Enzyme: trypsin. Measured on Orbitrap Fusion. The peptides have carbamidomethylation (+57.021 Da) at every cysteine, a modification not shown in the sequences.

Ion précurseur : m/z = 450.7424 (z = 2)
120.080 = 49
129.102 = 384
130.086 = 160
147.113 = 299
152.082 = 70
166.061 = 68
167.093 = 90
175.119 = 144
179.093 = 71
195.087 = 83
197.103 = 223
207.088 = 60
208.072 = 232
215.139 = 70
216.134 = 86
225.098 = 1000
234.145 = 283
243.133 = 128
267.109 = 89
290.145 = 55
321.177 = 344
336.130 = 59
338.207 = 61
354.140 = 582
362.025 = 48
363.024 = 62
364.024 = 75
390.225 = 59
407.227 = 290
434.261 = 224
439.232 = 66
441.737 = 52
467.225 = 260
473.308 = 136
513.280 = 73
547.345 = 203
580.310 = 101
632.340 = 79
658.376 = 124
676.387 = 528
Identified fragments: 147.11: y1 +K | 234.15: y2 +S | 321.18: y3 +S | 434.26: y4 +L | 547.35: y5 +I | 676.39: y6 +E | 407.23: y7++ +H | 225.10: b2 +SH | 354.14: b3 +E | 467.23: b4 +I | 580.31: b5 +L | 129.10: y1-H2O | 130.09: y1-NH3 | 216.13: y2-H2O | 658.38: y6-H2O | 207.09: b2-H2O | 336.13: b3-H2O | 197.10: a2 | 439.23: a4 | 441.74: precursor-H2O++ | 215.14: EI-CO internal | 243.13: EI internal | 267.11: HE internal
Proposed peptide: SHEILSSK (prob. 99%)
Modified residues: none
Elemental formula: C38H65N11O14
Precursor mass error: -1.1 ppm
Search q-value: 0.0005
Measured neutral mass: 899.470 Da
Order taken from the database: none